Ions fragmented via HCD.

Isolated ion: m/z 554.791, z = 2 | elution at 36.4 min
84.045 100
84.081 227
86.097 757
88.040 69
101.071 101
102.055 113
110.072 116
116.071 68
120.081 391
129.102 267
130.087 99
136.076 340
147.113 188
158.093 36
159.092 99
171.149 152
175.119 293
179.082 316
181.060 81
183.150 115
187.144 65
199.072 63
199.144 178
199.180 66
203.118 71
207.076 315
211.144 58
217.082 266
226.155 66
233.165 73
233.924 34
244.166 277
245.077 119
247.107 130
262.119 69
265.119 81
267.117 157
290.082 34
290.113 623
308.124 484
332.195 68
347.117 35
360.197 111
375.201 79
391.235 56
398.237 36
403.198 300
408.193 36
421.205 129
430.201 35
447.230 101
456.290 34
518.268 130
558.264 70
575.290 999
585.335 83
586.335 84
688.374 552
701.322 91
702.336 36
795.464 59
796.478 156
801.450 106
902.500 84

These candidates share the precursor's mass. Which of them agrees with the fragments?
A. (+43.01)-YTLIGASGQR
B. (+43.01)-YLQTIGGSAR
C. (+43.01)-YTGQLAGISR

Option A. Matched b and y fragment ions: 11 for A, 4 for B and 5 for C.

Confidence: 0.99
Peak assignments: 575.29 is y6 | 86.10 is imm. L/I | 290.11 is b2-H2O | 688.37 is y7 | 308.12 is b2 | 136.08 is imm. Y | 179.08 is a1 | 207.08 is b1 | 403.20 is b3-H2O | 175.12 is y1 | 518.27 is y5 | 421.21 is b3 | 360.20 is y3 | 801.45 is y8 | 447.23 is y4 | 101.07 is imm. Q | 84.05 is imm. Q-NH3 | 902.50 is y9 | 558.26 is y6-NH3 | 158.09 is y1-NH3 | 430.20 is y4-NH3